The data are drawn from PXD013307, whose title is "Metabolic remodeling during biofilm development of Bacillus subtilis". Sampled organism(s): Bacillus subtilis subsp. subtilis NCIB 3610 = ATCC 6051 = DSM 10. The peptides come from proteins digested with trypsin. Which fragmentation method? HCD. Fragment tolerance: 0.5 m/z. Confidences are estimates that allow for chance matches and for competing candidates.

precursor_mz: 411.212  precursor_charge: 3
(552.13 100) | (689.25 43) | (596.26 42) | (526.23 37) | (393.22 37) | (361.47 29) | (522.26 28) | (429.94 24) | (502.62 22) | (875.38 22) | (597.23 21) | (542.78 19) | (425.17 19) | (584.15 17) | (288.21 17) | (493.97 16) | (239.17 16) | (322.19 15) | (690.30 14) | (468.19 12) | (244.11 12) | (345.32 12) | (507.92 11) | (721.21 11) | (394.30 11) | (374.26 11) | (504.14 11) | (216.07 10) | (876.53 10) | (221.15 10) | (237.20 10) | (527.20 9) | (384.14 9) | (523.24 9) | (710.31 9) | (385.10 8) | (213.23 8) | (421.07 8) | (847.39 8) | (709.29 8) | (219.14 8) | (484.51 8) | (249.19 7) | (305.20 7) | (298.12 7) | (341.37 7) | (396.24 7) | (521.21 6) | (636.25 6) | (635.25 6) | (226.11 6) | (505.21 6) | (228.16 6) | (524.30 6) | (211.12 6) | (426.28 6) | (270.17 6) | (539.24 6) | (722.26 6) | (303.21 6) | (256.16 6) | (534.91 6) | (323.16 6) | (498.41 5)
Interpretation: INEWYTHIR
Conf.: very strong, 99%
PTMs: none | Elemental formula: C57H82N16O15 | Calculated monoisotopic mass: 1230.6146 Da | Bond coverage: 6 of 8 | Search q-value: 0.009 | Protein's organism: Bacillus subtilis | Measured neutral mass: 1230.614 Da
Identified fragments:
(552.13 100) "none" | (689.25 43) "y5" | (596.26 42) "none" | (526.23 37) "y4" | (393.22 37) "none" | (361.47 29) "none" | (522.26 28) "none" | (429.94 24) "none" | (502.62 22) "y7²⁺" | (875.38 22) "y6" | (597.23 21) "none" | (542.78 19) "none" | (425.17 19) "y3" | (584.15 17) "none" | (288.21 17) "y2" | (493.97 16) "none" | (239.17 16) "none" | (322.19 15) "none" | (690.30 14) "y5 13C" | (468.19 12) "none" | (244.11 12) "none" | (345.32 12) "y5²⁺" | (507.92 11) "none" | (721.21 11) "none" | (394.30 11) "none" | (374.26 11) "none" | (504.14 11) "none" | (216.07 10) "none" | (876.53 10) "y6 13C" | (221.15 10) "none" | (237.20 10) "none" | (527.20 9) "y4 13C" | (384.14 9) "none" | (523.24 9) "none" | (710.31 9) "none" | (385.10 8) "none" | (213.23 8) "y3²⁺" | (421.07 8) "none" | (847.39 8) "none" | (709.29 8) "none" | (219.14 8) "none" | (484.51 8) "none" | (249.19 7) "none" | (305.20 7) "none" | (298.12 7) "none" | (341.37 7) "none" | (396.24 7) "none" | (521.21 6) "none" | (636.25 6) "none" | (635.25 6) "none" | (226.11 6) "none" | (505.21 6) "none" | (228.16 6) "b2" | (524.30 6) "none" | (211.12 6) "b2-NH3" | (426.28 6) "y3 13C" | (270.17 6) "y2-H2O" | (539.24 6) "none" | (722.26 6) "none" | (303.21 6) "none" | (256.16 6) "none" | (534.91 6) "none" | (323.16 6) "none" | (498.41 5) "none"